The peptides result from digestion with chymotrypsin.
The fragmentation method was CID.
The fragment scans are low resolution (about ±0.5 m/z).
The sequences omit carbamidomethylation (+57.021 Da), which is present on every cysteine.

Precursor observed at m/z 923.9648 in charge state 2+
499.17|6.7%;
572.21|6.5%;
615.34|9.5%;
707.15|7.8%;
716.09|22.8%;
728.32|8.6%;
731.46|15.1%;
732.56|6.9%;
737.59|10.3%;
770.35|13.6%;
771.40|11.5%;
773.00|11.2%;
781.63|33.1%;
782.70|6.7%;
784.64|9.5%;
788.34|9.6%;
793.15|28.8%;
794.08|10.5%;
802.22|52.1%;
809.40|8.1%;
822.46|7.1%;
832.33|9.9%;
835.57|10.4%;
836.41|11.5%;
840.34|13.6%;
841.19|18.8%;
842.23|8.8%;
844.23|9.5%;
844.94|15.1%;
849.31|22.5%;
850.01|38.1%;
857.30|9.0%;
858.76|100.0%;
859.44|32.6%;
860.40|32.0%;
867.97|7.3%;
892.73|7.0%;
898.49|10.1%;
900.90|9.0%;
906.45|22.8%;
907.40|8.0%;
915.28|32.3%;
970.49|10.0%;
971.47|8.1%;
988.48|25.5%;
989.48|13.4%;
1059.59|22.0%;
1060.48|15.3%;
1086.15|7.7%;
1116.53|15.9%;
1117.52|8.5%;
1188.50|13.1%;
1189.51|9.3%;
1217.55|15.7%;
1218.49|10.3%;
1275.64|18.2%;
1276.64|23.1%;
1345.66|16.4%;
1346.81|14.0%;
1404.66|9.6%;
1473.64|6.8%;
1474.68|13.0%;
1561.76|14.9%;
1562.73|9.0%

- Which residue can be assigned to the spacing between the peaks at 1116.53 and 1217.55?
  Observed 101.02, residue mass 101.05, matched to threonine (T).

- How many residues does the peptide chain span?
  18 amino acid residues.

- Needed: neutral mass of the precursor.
  The expression (m/z − 1.00728) × 2 evaluates to 1845.915 Da.

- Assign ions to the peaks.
  731.46 -> y7, 1059.59 -> y10 +AEK, 1188.50 -> y11 +E, 1275.64 -> y12 +S, 1561.76 -> y16, 781.63 -> y16^2, 572.21 -> b6, 788.34 -> b8 +SE, 1116.53 -> b11 +AEK, 1217.55 -> b12 +T, 1345.66 -> b14 +GA, 1473.64 -> b15 +Q, 802.22 -> b16^2 +E, 858.76 -> b17^2 +L, 770.35 -> b8-18, 859.44 -> b9 or y8, 970.49 -> y9-18 or b10-18, 988.48 -> b10 or y9, 915.28 -> precursor-18^2, 732.56 -> y7+i, 1060.48 -> y10+i, 1117.52 -> b11+i, 1189.51 -> y11+i, 1218.49 -> b12+i, 1562.73 -> y16+i

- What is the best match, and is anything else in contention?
  WVGTGASEAEKTGAQELL [99%]